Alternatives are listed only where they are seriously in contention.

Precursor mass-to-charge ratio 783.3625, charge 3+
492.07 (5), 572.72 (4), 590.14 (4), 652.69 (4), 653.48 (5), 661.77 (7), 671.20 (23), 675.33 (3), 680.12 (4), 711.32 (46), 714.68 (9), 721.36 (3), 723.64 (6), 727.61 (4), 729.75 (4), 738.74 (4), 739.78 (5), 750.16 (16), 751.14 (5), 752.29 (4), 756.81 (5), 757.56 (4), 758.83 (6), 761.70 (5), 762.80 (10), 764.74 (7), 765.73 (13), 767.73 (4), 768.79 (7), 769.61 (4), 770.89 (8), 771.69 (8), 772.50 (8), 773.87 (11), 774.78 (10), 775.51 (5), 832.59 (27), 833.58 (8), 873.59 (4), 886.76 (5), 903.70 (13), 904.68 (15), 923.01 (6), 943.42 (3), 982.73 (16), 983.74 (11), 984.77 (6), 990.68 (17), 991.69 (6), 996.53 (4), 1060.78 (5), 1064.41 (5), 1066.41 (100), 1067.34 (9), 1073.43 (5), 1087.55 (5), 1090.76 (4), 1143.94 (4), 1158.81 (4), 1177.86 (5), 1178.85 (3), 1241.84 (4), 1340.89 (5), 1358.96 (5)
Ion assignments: 775.51 y7, 832.59 y8 +G, 903.70 y9 +A, 990.68 y10 +S, 738.74 y15^2, 773.87 y16^2 +A, 1060.78 y21^2, 873.59 b8, 1087.55 b10 +DV, 1158.81 b11 +A, 1358.96 b13 +TV, 680.12 b13^2, 723.64 b14^2 +S, 757.56 y7-H2O, 671.20 b13-H2O^2, 714.68 b14-H2O^2, 750.16 b15-H2O^2, 833.58 y8 M+1, 991.69 y10 M+1
Best match: EVEDSELADVATVSAGNNDEVGK - highly likely, 90%
Modifications: none
Formula: C95H154N26O43
Calculated monoisotopic mass: 2347.0663 Da
Intensity explained: 30%
Bonds covered: 9 of 22
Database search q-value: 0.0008
Stretches of unproven order: E1-V2, E3-L7, D9-V10, T12-V13, N17-K23

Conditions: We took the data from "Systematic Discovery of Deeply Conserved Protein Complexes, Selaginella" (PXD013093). The sample was obtained from Selaginella moellendorffii. The sample: run type: fraction series; material: green tissue; extract: native protein extract, size exclusion chromatography; fraction: SEC fraction 23. The peptides result from digestion with trypsin. Source instrument: Orbitrap Fusion Lumos. Low-resolution MS/MS; allow 0.5 m/z on fragment masses.